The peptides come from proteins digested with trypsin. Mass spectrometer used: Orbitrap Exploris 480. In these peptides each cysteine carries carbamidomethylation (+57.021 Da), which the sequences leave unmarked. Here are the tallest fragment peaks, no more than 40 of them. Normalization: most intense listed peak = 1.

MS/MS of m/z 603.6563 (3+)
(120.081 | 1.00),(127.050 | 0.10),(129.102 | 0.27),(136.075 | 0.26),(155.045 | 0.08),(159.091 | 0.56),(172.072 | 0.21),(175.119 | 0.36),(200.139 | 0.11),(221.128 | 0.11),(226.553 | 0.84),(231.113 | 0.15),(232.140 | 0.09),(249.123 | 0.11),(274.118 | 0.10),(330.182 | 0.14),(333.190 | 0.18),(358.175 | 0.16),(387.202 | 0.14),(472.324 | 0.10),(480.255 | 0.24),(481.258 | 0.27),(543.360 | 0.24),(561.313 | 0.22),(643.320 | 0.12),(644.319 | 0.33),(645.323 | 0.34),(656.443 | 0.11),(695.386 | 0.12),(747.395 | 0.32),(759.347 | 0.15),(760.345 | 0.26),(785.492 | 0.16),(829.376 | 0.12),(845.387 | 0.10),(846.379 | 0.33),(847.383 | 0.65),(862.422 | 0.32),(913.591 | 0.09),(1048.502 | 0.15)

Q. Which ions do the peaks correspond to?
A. 175.12 (y1+), 472.32 (y4+), 543.36 (y5+), 656.44 (y6+), 785.49 (y7+), 913.59 (y8+), 695.39 (y12++), 172.07 (b2+), 155.05 (b2-NH3+), 120.08 (F immonium)

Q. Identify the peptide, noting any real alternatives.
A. GNFTFEEAKELAAILR
P(correct): 99%

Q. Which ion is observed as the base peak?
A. Ion F immonium is the peak at m/z 120.081: the immonium ion of phenylalanine.

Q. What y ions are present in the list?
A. y1, y4, y5, y6, y7, y8 and y12.

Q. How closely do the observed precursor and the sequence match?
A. The error is +0.1 ppm relative to the theoretical m/z of 603.6562.